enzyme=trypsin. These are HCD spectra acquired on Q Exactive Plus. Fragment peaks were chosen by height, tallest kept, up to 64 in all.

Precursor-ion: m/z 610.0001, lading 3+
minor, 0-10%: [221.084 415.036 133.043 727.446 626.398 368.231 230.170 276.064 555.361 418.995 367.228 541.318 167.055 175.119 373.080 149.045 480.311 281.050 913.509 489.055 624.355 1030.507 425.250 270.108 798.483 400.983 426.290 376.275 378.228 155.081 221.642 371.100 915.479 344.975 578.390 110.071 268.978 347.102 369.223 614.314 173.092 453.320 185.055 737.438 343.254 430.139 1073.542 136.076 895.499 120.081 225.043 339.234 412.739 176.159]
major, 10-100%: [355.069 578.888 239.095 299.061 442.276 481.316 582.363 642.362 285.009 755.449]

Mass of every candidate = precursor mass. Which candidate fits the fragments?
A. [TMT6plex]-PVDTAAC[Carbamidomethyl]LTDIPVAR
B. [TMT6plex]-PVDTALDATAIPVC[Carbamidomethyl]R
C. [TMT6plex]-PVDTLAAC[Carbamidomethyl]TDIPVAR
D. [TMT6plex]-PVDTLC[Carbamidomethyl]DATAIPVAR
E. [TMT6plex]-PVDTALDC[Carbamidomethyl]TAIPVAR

D. Counting the matched b and y ions gives 7 for A, 4 for B, 9 for C, 15 for D and 9 for E.

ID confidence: near certain
Peak annotations:
ion	m/z
y1	175.12
y4	442.28
y4^2+	221.64
y5	555.36
y6	626.40
y7	727.45
y8	798.48
y9	913.51
y10	1073.54
b2	426.29
b3	541.32
b4	642.36
b5	755.45
b6	915.48
b7	1030.51
y4-17	425.25
y9-18	895.50
b4-18	624.36
b5-18	737.44
internal-C[Carbamidomethyl]DA	347.10
Imm-C(cam)	133.04
whole tag	230.17